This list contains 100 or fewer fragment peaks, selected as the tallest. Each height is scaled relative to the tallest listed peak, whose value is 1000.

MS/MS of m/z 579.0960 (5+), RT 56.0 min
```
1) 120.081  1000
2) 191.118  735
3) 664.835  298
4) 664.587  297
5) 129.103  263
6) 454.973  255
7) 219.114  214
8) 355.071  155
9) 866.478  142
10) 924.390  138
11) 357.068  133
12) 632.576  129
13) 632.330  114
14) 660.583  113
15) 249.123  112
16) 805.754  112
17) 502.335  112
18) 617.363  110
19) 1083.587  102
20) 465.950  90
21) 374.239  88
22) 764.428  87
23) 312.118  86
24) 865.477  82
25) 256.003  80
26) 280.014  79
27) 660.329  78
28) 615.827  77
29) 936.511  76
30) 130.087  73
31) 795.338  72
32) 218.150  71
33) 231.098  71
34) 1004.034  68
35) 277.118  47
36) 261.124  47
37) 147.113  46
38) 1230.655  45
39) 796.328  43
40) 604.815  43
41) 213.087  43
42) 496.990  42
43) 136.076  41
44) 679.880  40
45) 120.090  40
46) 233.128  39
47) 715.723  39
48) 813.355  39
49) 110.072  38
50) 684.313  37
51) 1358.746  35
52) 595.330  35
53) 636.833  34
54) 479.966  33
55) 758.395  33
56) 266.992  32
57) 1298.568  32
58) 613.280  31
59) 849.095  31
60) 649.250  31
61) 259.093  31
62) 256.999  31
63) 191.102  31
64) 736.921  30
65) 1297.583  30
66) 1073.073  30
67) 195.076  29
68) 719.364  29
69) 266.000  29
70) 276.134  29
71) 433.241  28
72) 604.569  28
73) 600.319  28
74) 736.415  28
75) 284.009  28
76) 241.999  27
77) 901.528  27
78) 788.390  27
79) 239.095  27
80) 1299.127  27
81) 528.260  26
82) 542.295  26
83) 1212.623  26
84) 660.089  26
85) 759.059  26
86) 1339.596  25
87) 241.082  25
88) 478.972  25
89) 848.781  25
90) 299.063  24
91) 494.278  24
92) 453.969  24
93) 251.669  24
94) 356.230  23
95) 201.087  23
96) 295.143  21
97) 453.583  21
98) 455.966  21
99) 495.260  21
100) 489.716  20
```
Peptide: AFEEAAEHFQPYIKFFATFDKGVAK - 99%
Elemental formula: C139H195N31O37
Calculated monoisotopic mass: 2890.4330 Da
Precursor error: +3.7 ppm
Explained intensity: 57%
Backbone bonds with an ion: 18 of 24
Measured neutral mass: 2890.444 Da
Peak assignments: 147.11 (y1), 218.15 (y2), 374.24 (y4), 502.34 (y5), 251.67 (y5^2), 617.36 (y6), 764.43 (y7), 865.48 (y8), 433.24 (y8^2), 936.51 (y9), 1083.59 (y10), 542.30 (y10^2), 1230.66 (y11), 615.83 (y11^2), 1358.75 (y12), 679.88 (y12^2), 453.58 (y12^3), 736.42 (y13^2), 866.48 (y15^2), 1004.03 (y17^2), 758.40 (y19^3), 805.75 (y21^3), 848.78 (y22^3), 219.11 (b2), 129.10 (y1-H2O), 130.09 (y1-NH3), 356.23 (y4-H2O), 1212.62 (y11-H2O), 191.12 (a2), 201.09 (EA internal), 231.10 (EE-CO internal), 233.13 (PY-CO internal), 241.08 (EE-H2O internal), 249.12 (TF internal), 259.09 (EE internal), 261.12 (PY internal), 276.13 (FQ internal), 277.12 (FE internal), 295.14 (FF internal), 494.28 (KFFA internal), 110.07 (Imm-H), 120.08 (Imm-F), 136.08 (Imm-Y), 736.92 (y13^2 iso1)

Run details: Species of origin: Homo sapiens. The protein sample was treated with trypsin for digestion. MS/MS fragmentation: HCD.